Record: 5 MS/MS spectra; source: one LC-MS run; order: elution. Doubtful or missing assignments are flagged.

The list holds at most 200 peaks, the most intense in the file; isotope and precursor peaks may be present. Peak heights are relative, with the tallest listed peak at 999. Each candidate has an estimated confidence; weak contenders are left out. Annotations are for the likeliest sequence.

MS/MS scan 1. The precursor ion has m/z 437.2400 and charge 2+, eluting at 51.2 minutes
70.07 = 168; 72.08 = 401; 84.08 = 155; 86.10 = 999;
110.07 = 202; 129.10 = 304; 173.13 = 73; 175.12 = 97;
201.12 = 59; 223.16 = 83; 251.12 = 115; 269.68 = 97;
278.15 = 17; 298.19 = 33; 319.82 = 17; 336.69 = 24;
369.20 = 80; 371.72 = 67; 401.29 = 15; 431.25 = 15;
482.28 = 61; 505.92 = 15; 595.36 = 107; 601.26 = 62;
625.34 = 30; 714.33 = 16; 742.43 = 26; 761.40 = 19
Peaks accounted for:
86.10  immonium L/I
110.07  immonium H
175.12  y1
251.12  a2
269.68  y4++
298.19  y5++
371.72  y6++
401.29  y3
595.36  y5
742.43  y6
Proposed peptide: MFGHLIR
Reliability: 90%
Precursor mass error: -4.2 ppm | Intensity explained: 52% | Observed mass: 872.465 Da

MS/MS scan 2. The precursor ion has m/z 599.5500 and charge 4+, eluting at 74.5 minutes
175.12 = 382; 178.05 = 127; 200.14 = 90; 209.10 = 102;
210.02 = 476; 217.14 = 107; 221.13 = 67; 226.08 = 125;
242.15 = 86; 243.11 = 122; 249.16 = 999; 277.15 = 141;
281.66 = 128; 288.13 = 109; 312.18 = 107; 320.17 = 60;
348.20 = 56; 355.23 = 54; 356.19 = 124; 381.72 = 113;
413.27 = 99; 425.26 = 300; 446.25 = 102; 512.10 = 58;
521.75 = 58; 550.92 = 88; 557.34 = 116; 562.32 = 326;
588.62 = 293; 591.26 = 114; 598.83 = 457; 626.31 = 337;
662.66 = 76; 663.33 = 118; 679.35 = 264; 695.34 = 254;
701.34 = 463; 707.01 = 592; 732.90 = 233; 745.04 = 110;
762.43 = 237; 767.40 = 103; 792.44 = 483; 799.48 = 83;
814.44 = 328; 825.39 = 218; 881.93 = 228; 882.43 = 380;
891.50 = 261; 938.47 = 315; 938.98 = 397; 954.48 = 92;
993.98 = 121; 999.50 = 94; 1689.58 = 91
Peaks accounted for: none
Proposed peptide: unassigned
Observed mass: 2394.171 Da

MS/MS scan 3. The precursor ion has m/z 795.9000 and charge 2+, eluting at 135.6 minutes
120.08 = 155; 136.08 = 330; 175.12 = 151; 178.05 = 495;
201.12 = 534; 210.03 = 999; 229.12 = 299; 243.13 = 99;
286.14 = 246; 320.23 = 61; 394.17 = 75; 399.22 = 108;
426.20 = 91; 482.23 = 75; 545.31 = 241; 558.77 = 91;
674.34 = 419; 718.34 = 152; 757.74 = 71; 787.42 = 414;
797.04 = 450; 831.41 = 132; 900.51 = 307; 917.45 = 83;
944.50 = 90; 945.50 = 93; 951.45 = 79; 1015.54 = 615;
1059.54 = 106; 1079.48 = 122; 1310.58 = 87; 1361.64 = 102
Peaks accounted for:
175.12  y1
201.12  a2
229.12  b2
243.13  internal LE
426.20  b4-H2O
545.31  y4
674.34  y5
787.42  y6
900.51  y7
1015.54  y8
Proposed peptide: DITNMDLLEEQIR via the M+1 peak
Reliability: 90%
Intensity explained: 43% | Observed mass: 1589.785 Da (M+1 peak)

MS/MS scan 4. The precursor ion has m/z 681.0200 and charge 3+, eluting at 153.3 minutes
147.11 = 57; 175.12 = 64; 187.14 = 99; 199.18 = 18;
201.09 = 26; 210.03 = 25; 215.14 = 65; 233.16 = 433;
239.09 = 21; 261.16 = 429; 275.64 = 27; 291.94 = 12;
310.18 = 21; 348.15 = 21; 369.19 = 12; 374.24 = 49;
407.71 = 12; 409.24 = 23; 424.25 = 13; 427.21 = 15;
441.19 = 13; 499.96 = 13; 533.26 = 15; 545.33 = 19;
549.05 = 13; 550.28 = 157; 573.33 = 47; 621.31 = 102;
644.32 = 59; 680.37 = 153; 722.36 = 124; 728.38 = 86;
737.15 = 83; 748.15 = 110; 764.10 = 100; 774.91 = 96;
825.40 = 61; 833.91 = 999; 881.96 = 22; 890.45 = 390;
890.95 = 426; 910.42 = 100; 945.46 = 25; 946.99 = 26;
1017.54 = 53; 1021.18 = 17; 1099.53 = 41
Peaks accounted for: none
Proposed peptide: no peptide assigned
Observed mass: 2040.038 Da

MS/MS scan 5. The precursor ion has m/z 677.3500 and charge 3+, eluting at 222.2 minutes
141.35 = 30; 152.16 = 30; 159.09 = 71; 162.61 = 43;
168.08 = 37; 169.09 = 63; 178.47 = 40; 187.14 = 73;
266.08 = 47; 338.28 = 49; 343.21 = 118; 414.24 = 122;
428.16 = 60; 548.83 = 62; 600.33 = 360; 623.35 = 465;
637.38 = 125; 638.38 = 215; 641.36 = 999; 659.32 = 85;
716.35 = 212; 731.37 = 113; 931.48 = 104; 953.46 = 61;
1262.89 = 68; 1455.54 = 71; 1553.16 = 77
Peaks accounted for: none
Proposed peptide: not identified
Observed mass: 2029.028 Da

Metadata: The sample was taken from Caenorhabditis elegans. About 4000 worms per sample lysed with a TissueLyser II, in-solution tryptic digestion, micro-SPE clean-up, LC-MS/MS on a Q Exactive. Experimental condition: material: whole worms; extract: tryptic digest of worm lysate. The peptides result from digestion with trypsin. Mass spectrometer used: Q Exactive.